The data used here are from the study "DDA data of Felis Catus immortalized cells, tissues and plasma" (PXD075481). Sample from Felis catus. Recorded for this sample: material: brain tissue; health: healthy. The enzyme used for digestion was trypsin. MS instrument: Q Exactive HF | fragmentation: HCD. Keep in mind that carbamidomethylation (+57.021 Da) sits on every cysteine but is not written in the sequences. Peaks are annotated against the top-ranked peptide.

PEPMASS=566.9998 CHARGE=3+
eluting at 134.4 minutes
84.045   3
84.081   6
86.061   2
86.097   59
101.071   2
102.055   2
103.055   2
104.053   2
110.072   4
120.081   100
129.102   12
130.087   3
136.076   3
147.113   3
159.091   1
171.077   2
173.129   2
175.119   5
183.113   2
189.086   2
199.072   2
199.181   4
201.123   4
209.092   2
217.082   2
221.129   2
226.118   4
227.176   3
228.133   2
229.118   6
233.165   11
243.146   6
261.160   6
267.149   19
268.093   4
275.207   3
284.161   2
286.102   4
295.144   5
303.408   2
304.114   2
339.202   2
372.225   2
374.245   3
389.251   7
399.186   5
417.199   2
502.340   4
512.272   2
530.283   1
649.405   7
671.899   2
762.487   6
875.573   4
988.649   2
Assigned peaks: 147.113 -> y1 +K | 275.207 -> y2 +K | 389.251 -> y3 +N | 502.340 -> y4 +L | 649.405 -> y5 +F | 762.487 -> y6 +L | 875.573 -> y7 +I | 988.649 -> y8 +I | 295.144 -> b2 +FF | 129.102 -> y1-18 | 130.087 -> y1-17 | 372.225 -> y3-17 | 267.149 -> a2 | 171.077 -> int TS-18 | 173.129 -> int SI-28 | 183.113 -> int SI-18 | 189.086 -> int TS | 199.072 -> int DT-18 | 199.181 -> int II-28 | 201.123 -> int SI | 217.082 -> int DT | 227.176 -> int II | 228.133 -> int LN | 229.118 -> int ID | 233.165 -> int FI-28 | 243.146 -> int NK | 261.160 -> int FI | 286.102 -> int DTS-18 | 304.114 -> int DTS | 374.245 -> int ILF | 417.199 -> int IDTS | 84.081 -> K-17 immonium | 86.097 -> L/I immonium | 120.081 -> F immonium
Candidate: FFIDTSIILFLNKK
How sure: very strong, 99%
PTMs: none | Theoretical neutral mass: 1697.9756 Da | Bond coverage: 9 of 13 | Protein match: Guanine nucleotide-binding protein G(o) subunit alpha (GNAO1, A0ABI7W0X8) | Protein positions: 259-272 | Neutral mass: 1697.978 Da | Order not fixed by the main ion series: I3-S6